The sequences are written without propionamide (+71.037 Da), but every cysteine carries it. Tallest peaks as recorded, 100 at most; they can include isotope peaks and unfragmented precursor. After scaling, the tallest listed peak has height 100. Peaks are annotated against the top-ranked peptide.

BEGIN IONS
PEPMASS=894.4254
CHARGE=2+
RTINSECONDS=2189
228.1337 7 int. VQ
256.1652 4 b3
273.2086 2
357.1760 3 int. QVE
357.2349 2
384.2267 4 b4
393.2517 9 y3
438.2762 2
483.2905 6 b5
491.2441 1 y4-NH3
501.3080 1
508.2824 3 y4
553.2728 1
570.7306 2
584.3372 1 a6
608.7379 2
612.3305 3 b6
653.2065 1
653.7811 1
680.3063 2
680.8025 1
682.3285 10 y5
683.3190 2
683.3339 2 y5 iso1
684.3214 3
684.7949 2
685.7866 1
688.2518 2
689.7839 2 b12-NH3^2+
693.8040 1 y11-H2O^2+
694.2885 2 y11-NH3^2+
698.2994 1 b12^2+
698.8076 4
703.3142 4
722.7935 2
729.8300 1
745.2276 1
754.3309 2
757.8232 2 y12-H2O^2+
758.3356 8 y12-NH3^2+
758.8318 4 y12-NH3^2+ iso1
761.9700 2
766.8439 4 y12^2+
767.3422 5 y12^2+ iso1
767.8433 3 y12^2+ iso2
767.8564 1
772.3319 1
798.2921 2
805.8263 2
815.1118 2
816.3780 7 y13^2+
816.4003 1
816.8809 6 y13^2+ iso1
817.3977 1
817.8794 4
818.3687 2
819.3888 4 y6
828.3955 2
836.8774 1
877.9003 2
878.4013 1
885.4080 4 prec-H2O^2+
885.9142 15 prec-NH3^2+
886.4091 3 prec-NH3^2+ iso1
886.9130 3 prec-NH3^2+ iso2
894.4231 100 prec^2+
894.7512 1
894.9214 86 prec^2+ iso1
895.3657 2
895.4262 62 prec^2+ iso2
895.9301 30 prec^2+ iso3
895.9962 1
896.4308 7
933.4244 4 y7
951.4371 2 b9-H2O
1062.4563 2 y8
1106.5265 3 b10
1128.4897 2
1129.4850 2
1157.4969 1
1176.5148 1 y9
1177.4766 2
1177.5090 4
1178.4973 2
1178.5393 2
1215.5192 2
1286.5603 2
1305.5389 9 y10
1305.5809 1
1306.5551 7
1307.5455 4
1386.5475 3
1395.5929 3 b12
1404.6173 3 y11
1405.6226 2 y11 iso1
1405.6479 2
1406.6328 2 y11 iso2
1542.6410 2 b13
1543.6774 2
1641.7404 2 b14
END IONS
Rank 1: GVVQVENENHCDFVK (99%)
PTMs: only the fixed ones
Theoretical neutral mass: 1786.8308 Da
Matched intensity: 79%
Backbone bonds with an ion: 13 of 14
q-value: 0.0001
Observed mass: 1786.836 Da
Cleavage: one end was not made by the enzyme

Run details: Material from Homo sapiens was analysed. Sample details: material: cerebral cortex; clinical group: Alzheimer disease; extract: sarkosyl-insoluble fraction. Protease used: trypsin. The instrument in this experiment was timsTOF Pro.